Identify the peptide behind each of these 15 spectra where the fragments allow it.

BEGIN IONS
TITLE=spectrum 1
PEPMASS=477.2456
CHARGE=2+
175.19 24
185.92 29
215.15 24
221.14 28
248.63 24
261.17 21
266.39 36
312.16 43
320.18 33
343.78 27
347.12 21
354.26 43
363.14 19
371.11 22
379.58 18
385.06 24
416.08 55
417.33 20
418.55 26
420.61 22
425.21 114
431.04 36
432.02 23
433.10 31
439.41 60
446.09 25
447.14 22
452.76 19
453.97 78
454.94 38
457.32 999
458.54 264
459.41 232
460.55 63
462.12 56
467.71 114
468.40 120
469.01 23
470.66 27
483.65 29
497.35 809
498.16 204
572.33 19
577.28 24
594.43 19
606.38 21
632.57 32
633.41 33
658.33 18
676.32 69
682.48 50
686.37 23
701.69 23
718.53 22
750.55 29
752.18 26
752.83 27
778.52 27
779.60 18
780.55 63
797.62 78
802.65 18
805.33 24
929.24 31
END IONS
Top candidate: IFVDPQGR and a sodium ion in place of a proton (+21.982 Da), position not fixed by the fragments, probability 90%
Source protein: Protein ROT1 (M408DRAFT_328704, A0A0C2XK49)
Ions assigned:
m/z 175.19: y1
m/z 215.15: y2-NH3
m/z 261.17: b2
m/z 457.32: y4
m/z 468.40: p-H2O++
m/z 497.35: b4
m/z 498.16: b4 iso1
m/z 676.32: y6-NH3

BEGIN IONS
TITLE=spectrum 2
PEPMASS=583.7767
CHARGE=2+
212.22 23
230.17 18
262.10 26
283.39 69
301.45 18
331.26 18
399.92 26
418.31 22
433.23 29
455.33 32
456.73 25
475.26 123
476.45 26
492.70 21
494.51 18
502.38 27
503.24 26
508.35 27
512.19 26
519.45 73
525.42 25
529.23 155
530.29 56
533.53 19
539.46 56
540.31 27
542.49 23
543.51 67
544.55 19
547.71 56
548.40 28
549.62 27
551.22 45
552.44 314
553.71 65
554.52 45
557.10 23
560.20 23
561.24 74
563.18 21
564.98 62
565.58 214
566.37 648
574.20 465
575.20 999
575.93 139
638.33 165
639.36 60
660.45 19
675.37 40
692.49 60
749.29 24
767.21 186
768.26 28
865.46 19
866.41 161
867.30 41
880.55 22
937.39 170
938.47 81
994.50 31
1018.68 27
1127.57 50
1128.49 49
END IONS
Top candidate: [+57.0215]-ATAVEYGQDR, probability 65%
Ions assigned:
m/z 212.22: b2-H2O
m/z 230.17: b2
m/z 418.31: y3
m/z 475.26: y4
m/z 476.45: y4 iso1
m/z 529.23: b5
m/z 530.29: b5 iso1
m/z 575.20: p-H2O++
m/z 638.33: y5
m/z 639.36: y5 iso1
m/z 767.21: y6
m/z 768.26: y6 iso1
m/z 866.41: y7
m/z 867.30: y7 iso1
m/z 937.39: y8
m/z 938.47: y8 iso1

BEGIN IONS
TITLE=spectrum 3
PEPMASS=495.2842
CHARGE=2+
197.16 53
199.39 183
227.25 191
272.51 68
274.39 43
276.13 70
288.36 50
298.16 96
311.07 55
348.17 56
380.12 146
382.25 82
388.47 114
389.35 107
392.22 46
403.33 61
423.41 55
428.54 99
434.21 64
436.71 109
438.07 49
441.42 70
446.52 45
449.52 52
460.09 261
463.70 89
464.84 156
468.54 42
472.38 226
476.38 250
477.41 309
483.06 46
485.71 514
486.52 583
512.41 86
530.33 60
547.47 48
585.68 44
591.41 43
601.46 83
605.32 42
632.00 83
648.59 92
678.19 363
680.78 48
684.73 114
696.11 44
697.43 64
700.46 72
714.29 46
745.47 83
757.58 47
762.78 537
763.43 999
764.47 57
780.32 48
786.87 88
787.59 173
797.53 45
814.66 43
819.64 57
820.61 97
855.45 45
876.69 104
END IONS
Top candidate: IIN[+0.9840]TSAITR, probability 98%
Monoisotopic mass: 988.5553 Da
Source protein: Laccase (M408DRAFT_327727, A0A0C3ASH0)
Residues the ladder does not order: S5-A6, T8-R9
Ions assigned:
m/z 199.39: a2
m/z 227.25: b2
m/z 276.13: y2
m/z 382.25: y7++
m/z 486.52: p-H2O++
m/z 512.41: b5-H2O
m/z 547.47: y5
m/z 601.46: b6
m/z 648.59: y6
m/z 697.43: b7-NH3
m/z 745.47: y7-H2O
m/z 763.43: y7
m/z 764.47: y7 iso1
m/z 797.53: b8-H2O
m/z 876.69: y8

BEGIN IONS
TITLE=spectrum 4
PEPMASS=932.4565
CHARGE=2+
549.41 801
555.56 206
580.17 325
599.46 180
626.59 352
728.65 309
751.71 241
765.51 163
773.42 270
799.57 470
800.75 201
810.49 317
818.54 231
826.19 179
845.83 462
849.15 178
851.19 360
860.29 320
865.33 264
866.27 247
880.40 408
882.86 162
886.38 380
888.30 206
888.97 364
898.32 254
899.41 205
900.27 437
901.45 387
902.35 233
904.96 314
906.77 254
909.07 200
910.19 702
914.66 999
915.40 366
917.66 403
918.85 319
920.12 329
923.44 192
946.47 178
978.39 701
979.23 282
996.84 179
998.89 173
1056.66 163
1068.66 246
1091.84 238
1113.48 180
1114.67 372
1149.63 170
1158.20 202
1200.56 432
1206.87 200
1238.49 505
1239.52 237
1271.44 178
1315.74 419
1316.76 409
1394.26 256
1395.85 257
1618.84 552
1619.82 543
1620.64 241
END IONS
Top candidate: SSGTHGVFLLNSN[+0.9840]GMDVK, probability 98%
Monoisotopic mass: 1862.8833 Da
Source protein: Probable alpha/beta-glucosidase agdC (M408DRAFT_328656, A0A0C2XLJ6)
Residues the ladder does not order: G3-V7, G14-D16, V17-K18
Ions assigned:
m/z 549.41: y5
m/z 773.42: b8
m/z 845.83: y16++
m/z 865.33: y8
m/z 886.38: b9
m/z 888.97: y17++
m/z 923.44: p-H2O++
m/z 978.39: y9
m/z 979.23: y9 iso1
m/z 1113.48: b11
m/z 1200.56: b12
m/z 1238.49: y11
m/z 1239.52: y11 iso1
m/z 1315.74: b13
m/z 1316.76: b13 iso1
m/z 1618.84: b16
m/z 1619.82: b16 iso1

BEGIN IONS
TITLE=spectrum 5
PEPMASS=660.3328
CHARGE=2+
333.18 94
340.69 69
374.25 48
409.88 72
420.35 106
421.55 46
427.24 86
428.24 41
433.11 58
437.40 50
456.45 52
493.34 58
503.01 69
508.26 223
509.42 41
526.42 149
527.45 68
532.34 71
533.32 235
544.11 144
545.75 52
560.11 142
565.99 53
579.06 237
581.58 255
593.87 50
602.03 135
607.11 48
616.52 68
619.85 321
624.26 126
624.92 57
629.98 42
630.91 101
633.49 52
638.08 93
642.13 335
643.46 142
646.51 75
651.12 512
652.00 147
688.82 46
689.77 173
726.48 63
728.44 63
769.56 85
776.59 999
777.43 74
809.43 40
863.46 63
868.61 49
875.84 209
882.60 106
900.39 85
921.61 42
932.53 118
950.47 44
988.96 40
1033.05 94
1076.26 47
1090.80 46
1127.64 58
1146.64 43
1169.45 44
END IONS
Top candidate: ASGGN[+0.9840]GVSGVLSSAR, probability 90%
Monoisotopic mass: 1318.6477 Da
Source protein: coproporphyrinogen oxidase (M408DRAFT_24274, A0A0C2XFQ6)
Residues the ladder does not order: G3-N5, G6-V7, S8-V10, S13-R15
Ions assigned:
m/z 333.18: y3
m/z 420.35: y4
m/z 427.24: b6-H2O
m/z 533.32: y5
m/z 544.11: b7
m/z 581.58: y13++
m/z 624.92: y14++
m/z 651.12: p-H2O++
m/z 776.59: y8
m/z 777.43: y8 iso1
m/z 882.60: b11-H2O
m/z 900.39: b11
m/z 932.53: y10
m/z 1127.64: b14-H2O

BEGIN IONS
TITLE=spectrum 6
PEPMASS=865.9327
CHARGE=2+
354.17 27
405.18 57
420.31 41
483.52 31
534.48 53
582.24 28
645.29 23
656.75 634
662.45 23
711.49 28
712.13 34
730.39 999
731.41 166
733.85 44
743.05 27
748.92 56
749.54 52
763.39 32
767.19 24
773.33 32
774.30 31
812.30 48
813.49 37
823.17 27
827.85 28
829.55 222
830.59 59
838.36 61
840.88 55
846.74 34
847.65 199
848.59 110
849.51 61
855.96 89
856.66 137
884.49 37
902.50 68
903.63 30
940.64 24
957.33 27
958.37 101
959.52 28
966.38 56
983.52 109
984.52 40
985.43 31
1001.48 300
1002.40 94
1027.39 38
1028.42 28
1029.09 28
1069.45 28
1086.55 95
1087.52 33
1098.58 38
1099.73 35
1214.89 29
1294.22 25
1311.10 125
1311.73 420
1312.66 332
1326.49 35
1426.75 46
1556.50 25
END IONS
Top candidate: VFTGN[+0.9840]LAYTTTDEGLK, probability 40% / SRNEDAREEQEVLR, probability 5%
Ions assigned (top candidate):
m/z 405.18: b4
m/z 645.29: y6-NH3
m/z 662.45: y6
m/z 743.05: y14++
m/z 763.39: y7
m/z 856.66: p-H2O++
m/z 1027.39: y9
m/z 1028.42: y9 iso1
m/z 1069.45: b10
m/z 1098.58: y10

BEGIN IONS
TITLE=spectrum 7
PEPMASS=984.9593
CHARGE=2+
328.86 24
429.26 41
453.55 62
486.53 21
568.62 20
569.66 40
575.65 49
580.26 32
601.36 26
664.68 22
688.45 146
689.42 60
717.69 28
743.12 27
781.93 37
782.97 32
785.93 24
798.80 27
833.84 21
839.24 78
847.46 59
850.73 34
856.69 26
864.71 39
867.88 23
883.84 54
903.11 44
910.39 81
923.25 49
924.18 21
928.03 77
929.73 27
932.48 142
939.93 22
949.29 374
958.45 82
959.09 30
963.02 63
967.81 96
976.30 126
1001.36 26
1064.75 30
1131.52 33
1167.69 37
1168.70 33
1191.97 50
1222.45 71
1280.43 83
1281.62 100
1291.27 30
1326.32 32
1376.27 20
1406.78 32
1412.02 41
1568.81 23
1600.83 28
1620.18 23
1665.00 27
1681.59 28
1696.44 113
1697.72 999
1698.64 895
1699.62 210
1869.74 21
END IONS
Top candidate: no reliable match

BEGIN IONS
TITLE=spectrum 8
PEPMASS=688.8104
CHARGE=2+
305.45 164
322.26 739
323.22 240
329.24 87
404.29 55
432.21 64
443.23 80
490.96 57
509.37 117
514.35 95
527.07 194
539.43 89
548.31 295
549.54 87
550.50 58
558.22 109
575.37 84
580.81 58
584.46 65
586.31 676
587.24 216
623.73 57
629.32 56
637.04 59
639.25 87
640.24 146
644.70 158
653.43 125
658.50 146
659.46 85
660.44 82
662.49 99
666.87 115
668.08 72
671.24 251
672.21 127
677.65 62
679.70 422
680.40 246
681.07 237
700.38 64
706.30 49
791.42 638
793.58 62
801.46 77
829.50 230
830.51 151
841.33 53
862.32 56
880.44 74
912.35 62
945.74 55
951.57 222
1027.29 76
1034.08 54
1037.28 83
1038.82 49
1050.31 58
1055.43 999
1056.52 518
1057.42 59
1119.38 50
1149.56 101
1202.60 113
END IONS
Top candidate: VSYVDNEPEFR with a sodium ion in place of a proton (+21.982 Da) (unlocalised), probability 90%
Source protein: Transaldolase (M408DRAFT_67204, A0A0C2XL39)
Ions assigned:
m/z 322.26: y2 or a3
m/z 514.35: y8++
m/z 548.31: y4
m/z 586.31: b5
m/z 587.24: b5 iso1
m/z 639.25: y10++
m/z 679.70: p-H2O++
m/z 700.38: b6
m/z 791.42: y6
m/z 801.46: a7
m/z 829.50: b7
m/z 830.51: b7 iso1
m/z 1055.43: b9
m/z 1056.52: b9 iso1
m/z 1202.60: b10

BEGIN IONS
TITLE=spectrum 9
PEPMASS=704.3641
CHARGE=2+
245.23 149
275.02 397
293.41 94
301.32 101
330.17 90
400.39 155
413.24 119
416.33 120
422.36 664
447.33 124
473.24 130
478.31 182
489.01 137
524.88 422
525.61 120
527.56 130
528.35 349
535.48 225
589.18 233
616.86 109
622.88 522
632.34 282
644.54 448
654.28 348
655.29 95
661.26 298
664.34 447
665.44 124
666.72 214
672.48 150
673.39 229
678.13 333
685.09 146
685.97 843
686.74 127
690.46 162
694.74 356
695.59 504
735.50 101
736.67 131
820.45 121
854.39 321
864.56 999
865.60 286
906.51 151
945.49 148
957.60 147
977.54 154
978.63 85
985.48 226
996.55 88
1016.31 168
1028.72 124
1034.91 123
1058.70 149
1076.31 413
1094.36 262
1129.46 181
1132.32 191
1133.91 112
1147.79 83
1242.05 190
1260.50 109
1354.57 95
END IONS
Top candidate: ETAQLEAEIFQK via the M+1 peak, probability 99%
Monoisotopic mass: 1405.7089 Da
Source protein: ATP synthase subunit 4 (M408DRAFT_325882, A0A0C2X8X1)
Residues the ladder does not order: E1-Q4
Ions assigned:
m/z 275.02: y2
m/z 413.24: b4-NH3
m/z 422.36: y3
m/z 535.48: y4
m/z 654.28: b6-H2O
m/z 664.34: y5
m/z 665.44: y5 iso1
m/z 672.48: b6
m/z 694.74: p-H2O++
m/z 735.50: y6
m/z 854.39: b8-H2O
m/z 864.56: y7
m/z 865.60: y7 iso1
m/z 977.54: y8
m/z 978.63: y8 iso1
m/z 985.48: b9
m/z 1260.50: b11

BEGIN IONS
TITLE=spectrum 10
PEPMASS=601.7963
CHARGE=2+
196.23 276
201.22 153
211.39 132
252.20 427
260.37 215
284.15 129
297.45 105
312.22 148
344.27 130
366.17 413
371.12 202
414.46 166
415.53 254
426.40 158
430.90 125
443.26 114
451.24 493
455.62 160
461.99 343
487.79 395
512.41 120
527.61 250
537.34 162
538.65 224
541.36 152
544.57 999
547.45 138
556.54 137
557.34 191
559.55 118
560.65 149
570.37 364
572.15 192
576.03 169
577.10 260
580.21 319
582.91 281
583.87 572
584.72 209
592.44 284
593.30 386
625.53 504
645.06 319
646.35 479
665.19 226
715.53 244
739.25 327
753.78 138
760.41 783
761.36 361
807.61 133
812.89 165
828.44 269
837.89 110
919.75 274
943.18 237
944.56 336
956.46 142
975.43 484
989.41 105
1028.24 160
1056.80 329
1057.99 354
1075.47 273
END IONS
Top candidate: DIDVAEFMLK plus a sodium ion in place of a proton (+21.982 Da), site not determined, probability 90%
Source protein: Ribosome maturation protein SDO1/SBDS N-terminal domain-containing protein (M408DRAFT_129156, A0A0C2WSZ5)
Ions assigned:
m/z 201.22: a2
m/z 260.37: y2
m/z 344.27: b3
m/z 443.26: b4
m/z 487.79: y8++
m/z 544.57: y9++
m/z 665.19: b6
m/z 760.41: y6
m/z 761.36: y6 iso1
m/z 956.46: y8-H2O

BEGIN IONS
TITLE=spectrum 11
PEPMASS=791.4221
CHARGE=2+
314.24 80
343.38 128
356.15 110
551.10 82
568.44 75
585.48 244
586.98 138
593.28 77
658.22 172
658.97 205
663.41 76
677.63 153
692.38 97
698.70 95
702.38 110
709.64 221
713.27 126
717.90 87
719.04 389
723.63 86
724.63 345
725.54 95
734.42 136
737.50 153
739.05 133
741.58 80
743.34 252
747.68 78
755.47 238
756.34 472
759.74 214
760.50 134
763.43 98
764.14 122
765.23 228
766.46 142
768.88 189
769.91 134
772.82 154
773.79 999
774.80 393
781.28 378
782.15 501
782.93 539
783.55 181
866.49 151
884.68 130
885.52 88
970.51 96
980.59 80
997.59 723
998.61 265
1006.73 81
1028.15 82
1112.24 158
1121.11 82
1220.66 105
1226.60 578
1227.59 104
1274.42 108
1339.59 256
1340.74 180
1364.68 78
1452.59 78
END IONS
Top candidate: NKLNDLED[-18.0106]ALQQAK, probability 60% / NKLNDLE[-18.0106]DALQQAK, probability 25%
Source protein: Keratin, type II cytoskeletal 1 (KRT1, P04264)
Ions assigned (top candidate):
m/z 356.15: b3
m/z 568.44: b5-NH3
m/z 585.48: b5
m/z 658.22: y6
m/z 734.42: y13++
m/z 755.47: y7
m/z 782.15: p-H2O++
m/z 866.49: y8-H2O
m/z 884.68: y8
m/z 885.52: y8 iso1
m/z 980.59: y9-NH3
m/z 997.59: y9
m/z 998.61: y9 iso1
m/z 1226.60: y11
m/z 1227.59: y11 iso1
m/z 1339.59: y12
m/z 1340.74: y12 iso1
m/z 1364.68: b12

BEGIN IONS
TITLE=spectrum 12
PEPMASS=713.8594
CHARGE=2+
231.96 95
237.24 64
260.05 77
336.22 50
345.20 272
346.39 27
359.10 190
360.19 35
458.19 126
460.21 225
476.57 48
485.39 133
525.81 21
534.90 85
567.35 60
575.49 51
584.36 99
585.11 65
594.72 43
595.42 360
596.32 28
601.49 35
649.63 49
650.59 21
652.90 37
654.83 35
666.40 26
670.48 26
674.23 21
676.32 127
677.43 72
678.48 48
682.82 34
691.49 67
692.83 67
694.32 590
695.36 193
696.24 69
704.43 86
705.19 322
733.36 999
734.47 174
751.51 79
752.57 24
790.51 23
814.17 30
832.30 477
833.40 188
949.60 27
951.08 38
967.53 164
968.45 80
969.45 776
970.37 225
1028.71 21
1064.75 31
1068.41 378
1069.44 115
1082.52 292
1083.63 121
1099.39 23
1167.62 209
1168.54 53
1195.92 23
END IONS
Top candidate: [+57.0215]-AMVVHVGTDDLGR, probability 75%
Ions assigned:
m/z 231.96: a2 or y2
m/z 260.05: b2
m/z 345.20: y3
m/z 359.10: b3
m/z 360.19: b3 iso1
m/z 458.19: b4
m/z 460.21: y4
m/z 485.39: y9++
m/z 534.90: y10++
m/z 567.35: a5
m/z 584.36: y11++
m/z 595.42: b5
m/z 596.32: b5 iso1
m/z 666.40: a6
m/z 676.32: y6
m/z 677.43: y6 iso1
m/z 694.32: b6
m/z 695.36: b6 iso1
m/z 705.19: p-H2O++
m/z 733.36: y7
m/z 734.47: y7 iso1
m/z 751.51: b7
m/z 752.57: b7 iso1
m/z 832.30: y8
m/z 833.40: y8 iso1
m/z 967.53: b9
m/z 968.45: b9 iso1
m/z 969.45: y9
m/z 970.37: y9 iso1
m/z 1068.41: y10
m/z 1069.44: y10 iso1
m/z 1082.52: b10
m/z 1083.63: b10 iso1
m/z 1167.62: y11
m/z 1168.54: y11 iso1

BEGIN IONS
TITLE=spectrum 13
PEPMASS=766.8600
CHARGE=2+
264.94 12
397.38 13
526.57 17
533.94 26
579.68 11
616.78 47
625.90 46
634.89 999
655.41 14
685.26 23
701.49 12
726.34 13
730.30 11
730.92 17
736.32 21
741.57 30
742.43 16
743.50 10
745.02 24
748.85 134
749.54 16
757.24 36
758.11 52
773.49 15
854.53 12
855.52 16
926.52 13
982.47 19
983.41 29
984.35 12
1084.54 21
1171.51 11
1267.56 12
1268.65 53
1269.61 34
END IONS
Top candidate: YTPSTGALSEQ[+0.9840]YSK, probability 98%
Monoisotopic mass: 1531.7042 Da
Source protein: Glucoamylase (M408DRAFT_328496, A0A0C2WVD7)
Residues the ladder does not order: Y1-T2, P3-S4, G6-S9, E10-K14
Ions assigned:
m/z 533.94: y10-H2O++
m/z 625.90: y12-H2O++
m/z 634.89: y12++
m/z 655.41: y5
m/z 758.11: p-H2O++
m/z 983.41: y9
m/z 984.35: y9 iso1
m/z 1084.54: y10
m/z 1268.65: y12
m/z 1269.61: y12 iso1

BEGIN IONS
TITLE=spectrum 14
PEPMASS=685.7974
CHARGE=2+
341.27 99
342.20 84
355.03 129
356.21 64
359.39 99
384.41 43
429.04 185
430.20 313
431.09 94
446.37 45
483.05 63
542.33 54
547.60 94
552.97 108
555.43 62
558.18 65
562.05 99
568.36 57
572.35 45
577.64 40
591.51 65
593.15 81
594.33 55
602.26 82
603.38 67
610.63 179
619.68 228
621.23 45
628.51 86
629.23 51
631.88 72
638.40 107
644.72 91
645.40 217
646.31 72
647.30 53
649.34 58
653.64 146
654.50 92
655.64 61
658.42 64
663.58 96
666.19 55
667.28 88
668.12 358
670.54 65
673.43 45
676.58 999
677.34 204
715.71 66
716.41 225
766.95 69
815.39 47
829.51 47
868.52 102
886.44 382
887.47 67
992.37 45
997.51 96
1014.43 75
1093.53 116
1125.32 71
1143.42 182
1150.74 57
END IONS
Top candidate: LNEQGLAHDDGSD, probability 99%
Monoisotopic mass: 1369.5746 Da
Source protein: Glycoside hydrolase family 32 protein (M408DRAFT_119217, A0A0C2WTK1)
Residues the ladder does not order: L1-N2, H8-D10, S12-D13
Ions assigned:
m/z 542.33: b5
m/z 547.60: b10++
m/z 572.35: y11++
m/z 638.40: b6-NH3
m/z 645.40: y6
m/z 646.31: y6 iso1
m/z 676.58: p-H2O++
m/z 716.41: y7
m/z 829.51: y8
m/z 886.44: y9
m/z 887.47: y9 iso1
m/z 997.51: y10-NH3
m/z 1014.43: y10
m/z 1093.53: b10
m/z 1143.42: y11
m/z 1150.74: b11

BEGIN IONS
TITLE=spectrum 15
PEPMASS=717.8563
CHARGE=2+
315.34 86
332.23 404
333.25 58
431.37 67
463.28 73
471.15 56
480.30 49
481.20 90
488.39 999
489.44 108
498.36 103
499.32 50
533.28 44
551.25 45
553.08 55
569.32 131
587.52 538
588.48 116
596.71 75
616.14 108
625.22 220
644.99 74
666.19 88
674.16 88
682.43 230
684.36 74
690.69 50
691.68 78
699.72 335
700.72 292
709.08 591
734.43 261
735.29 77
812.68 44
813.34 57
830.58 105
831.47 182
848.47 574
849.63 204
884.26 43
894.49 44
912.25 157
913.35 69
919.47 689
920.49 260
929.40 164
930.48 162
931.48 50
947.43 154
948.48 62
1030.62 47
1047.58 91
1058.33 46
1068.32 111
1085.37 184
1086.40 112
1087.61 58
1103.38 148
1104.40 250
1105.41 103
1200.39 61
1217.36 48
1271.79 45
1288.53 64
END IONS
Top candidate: AN[+0.9840]GSGQANFVGVNAK, probability 75% / ANGSGQ[+0.9840]ANFVGVNAK, probability 5%
Ions assigned (top candidate):
m/z 332.23: y3
m/z 431.37: y4
m/z 471.15: y5-NH3
m/z 488.39: y5
m/z 489.44: y5 iso1
m/z 498.36: b6-H2O
m/z 553.08: y11++
m/z 569.32: y6-H2O or b7-H2O
m/z 587.52: y6
m/z 588.48: y6 iso1
m/z 625.22: y13++
m/z 682.43: y14++
m/z 684.36: b8-NH3
m/z 709.08: p-H2O++
m/z 734.43: y7
m/z 735.29: y7 iso1
m/z 831.47: y8-NH3 or b9-NH3
m/z 848.47: y8
m/z 849.63: y8 iso1
m/z 919.47: y9
m/z 920.49: y9 iso1
m/z 929.40: b10-H2O
m/z 947.43: b10
m/z 948.48: b10 iso1
m/z 1030.62: y10-NH3
m/z 1047.58: y10
m/z 1085.37: b12-H2O
m/z 1086.40: b12-H2O iso1
m/z 1103.38: b12
m/z 1104.40: y11
m/z 1105.41: y11 iso1
m/z 1200.39: b13-NH3
m/z 1288.53: b14

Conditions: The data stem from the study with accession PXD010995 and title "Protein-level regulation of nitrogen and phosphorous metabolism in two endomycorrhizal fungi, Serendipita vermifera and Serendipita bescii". Sample: Serendipita vermifera MAFF 305830. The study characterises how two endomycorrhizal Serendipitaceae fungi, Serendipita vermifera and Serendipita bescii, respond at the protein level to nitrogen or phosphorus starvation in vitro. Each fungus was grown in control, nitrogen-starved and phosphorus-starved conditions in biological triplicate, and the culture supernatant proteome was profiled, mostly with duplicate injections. The protease used was trypsin. Fragment tolerance: 0.5 m/z.